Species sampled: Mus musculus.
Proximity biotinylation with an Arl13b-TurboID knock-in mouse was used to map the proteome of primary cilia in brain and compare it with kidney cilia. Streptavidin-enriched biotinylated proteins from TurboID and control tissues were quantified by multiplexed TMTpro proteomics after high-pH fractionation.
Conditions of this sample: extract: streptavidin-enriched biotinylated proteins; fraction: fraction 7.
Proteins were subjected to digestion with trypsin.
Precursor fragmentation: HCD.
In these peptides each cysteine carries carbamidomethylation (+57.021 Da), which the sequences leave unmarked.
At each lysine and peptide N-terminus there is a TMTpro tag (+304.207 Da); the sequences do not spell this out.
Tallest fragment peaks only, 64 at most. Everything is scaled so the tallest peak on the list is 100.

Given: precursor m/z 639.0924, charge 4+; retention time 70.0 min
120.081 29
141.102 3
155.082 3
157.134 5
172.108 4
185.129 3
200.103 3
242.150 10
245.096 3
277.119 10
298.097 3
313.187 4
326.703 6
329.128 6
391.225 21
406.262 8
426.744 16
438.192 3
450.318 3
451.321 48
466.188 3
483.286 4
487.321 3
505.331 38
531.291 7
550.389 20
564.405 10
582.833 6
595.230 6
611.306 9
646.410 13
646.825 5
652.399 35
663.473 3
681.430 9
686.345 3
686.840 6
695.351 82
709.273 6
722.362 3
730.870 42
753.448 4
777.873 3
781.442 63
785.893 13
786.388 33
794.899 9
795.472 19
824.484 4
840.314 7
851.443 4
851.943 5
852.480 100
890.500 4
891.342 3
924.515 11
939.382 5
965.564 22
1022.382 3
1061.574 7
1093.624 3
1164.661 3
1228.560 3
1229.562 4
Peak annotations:
451.321	y1
550.389	y2
681.430	y3
795.472	y4
924.515	y5
1061.574	y6
531.291	y6^2
611.306	y7^2
646.825	y8^2
695.351	y9^2
730.870	y10^2
794.899	y11^2
851.443	y12^2
406.262	b1
505.331	b2
652.399	b3
781.442	b4
852.480	b5
965.564	b6
1093.624	b7
1164.661	b8
686.345	y9-H2O^2
686.840	y9-NH3^2
722.362	y10-NH3^2
785.893	y11-H2O^2
786.388	y11-NH3^2
487.321	b2-H2O
753.448	a4
824.484	a5
157.134	int(AL-CO)
172.108	int(QA-CO)
185.129	int(AL)
200.103	int(QA)
242.150	int(LQ)
277.119	int(FE)
298.097	int(CH)
313.187	int(ALQ)
329.128	int(PAC)
466.188	int(PACH)
595.230	int(PACHE)
709.273	int(PACHEN)
120.081	F immonium
851.943	y12^2 13C
Candidates, best first:
1. TVFEALQAPACHENMVK | almost certain, 99%
Modified residues: only the fixed ones
Monoisotopic mass: 2552.3376 Da
Precursor error: +1.1 ppm
Share of listed intensity explained: 85%
Cleavages seen: 16 of 16
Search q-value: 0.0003
Protein's organism: Mus musculus
Observed mass: 2552.340 Da